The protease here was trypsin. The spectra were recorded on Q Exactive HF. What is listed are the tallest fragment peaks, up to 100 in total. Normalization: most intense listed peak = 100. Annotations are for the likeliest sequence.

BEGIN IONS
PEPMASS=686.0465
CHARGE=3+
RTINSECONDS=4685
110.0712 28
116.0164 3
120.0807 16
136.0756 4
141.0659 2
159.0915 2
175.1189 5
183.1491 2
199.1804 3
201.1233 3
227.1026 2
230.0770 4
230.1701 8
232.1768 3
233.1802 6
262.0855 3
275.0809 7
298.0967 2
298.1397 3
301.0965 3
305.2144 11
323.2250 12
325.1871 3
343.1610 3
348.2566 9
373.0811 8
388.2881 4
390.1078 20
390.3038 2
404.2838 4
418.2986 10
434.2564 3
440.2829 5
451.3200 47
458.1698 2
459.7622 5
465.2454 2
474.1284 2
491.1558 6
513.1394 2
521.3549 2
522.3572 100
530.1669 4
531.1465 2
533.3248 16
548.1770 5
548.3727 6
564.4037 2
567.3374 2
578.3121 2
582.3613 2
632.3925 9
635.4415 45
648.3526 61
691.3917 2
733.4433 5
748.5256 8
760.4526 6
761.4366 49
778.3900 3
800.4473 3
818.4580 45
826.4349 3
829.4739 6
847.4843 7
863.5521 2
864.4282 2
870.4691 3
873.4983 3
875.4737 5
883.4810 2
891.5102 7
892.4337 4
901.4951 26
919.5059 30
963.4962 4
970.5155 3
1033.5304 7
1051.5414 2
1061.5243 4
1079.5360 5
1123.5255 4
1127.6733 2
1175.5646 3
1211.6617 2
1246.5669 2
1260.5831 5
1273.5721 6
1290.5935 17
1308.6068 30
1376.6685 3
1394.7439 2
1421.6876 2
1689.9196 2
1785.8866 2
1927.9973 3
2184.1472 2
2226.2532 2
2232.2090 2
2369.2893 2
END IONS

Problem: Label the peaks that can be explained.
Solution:
mz,ion
451.3200,y1 +K[+304.2071]
522.3572,y2 +A
635.4415,y3 +I
748.5256,y4 +L
863.5521,y5 +D
418.2986,b1 +[+304.2071]-L
533.3248,b2 +D
648.3526,b3 +D
761.4366,b4 +L
818.4580,b5 +G
919.5059,b6 +T
1079.5360,b7 +C[+57.0215]
1308.6068,b9 +ND
1421.6876,b10 +L
800.4473,b5-H2O
901.4951,b6-H2O
1061.5243,b7-H2O
1175.5646,b8-H2O
1290.5935,b9-H2O
390.3038,a1
733.4433,a4
891.5102,a6
1051.5414,a7
230.0770,internal-ND
262.0855,internal-TC[+57.0215]
275.0809,internal-C[+57.0215]N
343.1610,internal-NDL
390.1078,internal-C[+57.0215]ND
491.1558,internal-TC[+57.0215]ND
305.2144,intact tag

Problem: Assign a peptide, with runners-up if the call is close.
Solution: [+304.2071]-LDDLGTC[+57.0215]NDLIAK[+304.2071] (confidence 99%)

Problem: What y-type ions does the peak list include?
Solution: y1, y2, y3, y4 and y5.

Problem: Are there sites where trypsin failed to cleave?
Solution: No missed cleavages.